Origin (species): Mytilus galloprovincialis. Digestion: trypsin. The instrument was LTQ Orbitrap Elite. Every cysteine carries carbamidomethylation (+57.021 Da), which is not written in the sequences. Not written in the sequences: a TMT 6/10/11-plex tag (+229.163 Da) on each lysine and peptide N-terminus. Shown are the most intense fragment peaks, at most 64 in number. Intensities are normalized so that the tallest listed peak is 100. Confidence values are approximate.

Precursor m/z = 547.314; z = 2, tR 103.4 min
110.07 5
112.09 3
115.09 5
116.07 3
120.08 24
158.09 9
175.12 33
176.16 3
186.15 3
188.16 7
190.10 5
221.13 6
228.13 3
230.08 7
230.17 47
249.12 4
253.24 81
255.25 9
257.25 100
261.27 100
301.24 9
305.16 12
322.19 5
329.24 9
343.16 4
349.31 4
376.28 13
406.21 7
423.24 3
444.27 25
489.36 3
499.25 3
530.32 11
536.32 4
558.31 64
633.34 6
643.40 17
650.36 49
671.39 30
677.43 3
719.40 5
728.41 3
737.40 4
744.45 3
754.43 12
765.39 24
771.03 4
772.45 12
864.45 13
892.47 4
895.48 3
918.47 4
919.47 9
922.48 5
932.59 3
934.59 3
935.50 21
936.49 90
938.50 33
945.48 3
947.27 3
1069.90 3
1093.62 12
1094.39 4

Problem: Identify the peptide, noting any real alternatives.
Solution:
  VDNLTFR, probability 99%

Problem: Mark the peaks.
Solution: y1 (175.12) | y2 (322.19) | y3 (423.24) | y4 (536.32) | y5 (650.36) | y6 (765.39) | b1 (329.24) | b2 (444.27) | b3 (558.31) | b4 (671.39) | b5 (772.45) | y1-NH3 (158.09) | y2-NH3 (305.16) | y3-NH3 (406.21) | y5-NH3 (633.34) | b5-H2O (754.43) | a1 (301.24) | a3 (530.32) | a4 (643.40) | a5 (744.45) | precursor (1093.62) | int(DNL) (343.16) | imm. R-NH3 (112.09) | imm. F (120.08) | tag ion (230.17)

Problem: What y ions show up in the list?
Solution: y1, y2, y3, y4, y5 and y6.

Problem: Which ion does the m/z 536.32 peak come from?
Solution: m/z 536.32 corresponds to y4, i.e. the last 4 residues (LTFR), charge 1+.